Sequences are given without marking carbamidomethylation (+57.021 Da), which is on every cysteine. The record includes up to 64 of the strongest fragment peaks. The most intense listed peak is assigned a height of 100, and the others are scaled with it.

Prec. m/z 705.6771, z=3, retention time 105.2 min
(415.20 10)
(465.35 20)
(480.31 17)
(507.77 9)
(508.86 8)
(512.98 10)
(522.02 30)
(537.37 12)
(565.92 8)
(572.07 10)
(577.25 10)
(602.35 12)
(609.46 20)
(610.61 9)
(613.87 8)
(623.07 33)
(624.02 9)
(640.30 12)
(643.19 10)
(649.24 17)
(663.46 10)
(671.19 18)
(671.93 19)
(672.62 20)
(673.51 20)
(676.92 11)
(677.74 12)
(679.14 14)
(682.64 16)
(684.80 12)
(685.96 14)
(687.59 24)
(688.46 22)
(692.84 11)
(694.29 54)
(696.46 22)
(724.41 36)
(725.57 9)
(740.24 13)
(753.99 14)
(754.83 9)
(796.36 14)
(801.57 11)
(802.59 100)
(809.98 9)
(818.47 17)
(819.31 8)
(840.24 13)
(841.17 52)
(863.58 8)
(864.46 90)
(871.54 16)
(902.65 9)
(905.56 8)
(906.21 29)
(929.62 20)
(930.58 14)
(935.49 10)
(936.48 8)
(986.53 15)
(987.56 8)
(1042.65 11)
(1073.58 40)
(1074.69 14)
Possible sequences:
* TGLRICDLLSDFDEFSAR [0.90]
Modified residues: only the fixed ones; Bonds covered: 8 of 17; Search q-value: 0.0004; Protein match: Adenylosuccinate synthetase isozyme 1 (Adss1, P28650); Position in protein: 178-195; Neutral mass: 2114.009 Da; Residues whose order the peaks leave open: T1-L8, F15-S16, A17-R18
Fragment annotation: 465.35 is b8^2+; 480.31 is y4; 522.02 is b9^2+; 537.37 is y9^2+; 609.46 is y5; 610.61 is y5 isotope; 623.07 is b11^2+; 673.51 is a6; 696.46 is b12^2+; 724.41 is y6; 725.57 is y6 isotope; 753.99 is b13^2+; 818.47 is b14^2+; 871.54 is y7; 929.62 is b8; 930.58 is b8 isotope; 935.49 is b16^2+; 986.53 is y8; 987.56 is y8 isotope; 1042.65 is b9; 1073.58 is y9; 1074.69 is y9 isotope

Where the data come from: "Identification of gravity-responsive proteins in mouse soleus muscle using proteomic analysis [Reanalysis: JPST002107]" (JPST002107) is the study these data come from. Species of origin: Mus musculus. Proteomic study of mouse soleus muscle under altered gravity (spaceflight, hypergravity and hindlimb unloading) to find gravity-responsive proteins linked to muscle and bone loss. Muscles from male C57BL/6J mice were analysed against matched controls, and soluble and insoluble protein fractions appear to have been measured separately. Digestion: trypsin. Mass spectrometer: LTQ Orbitrap Elite. Fragmentation method: CID. Expect fragment mass errors of up to 0.5 m/z.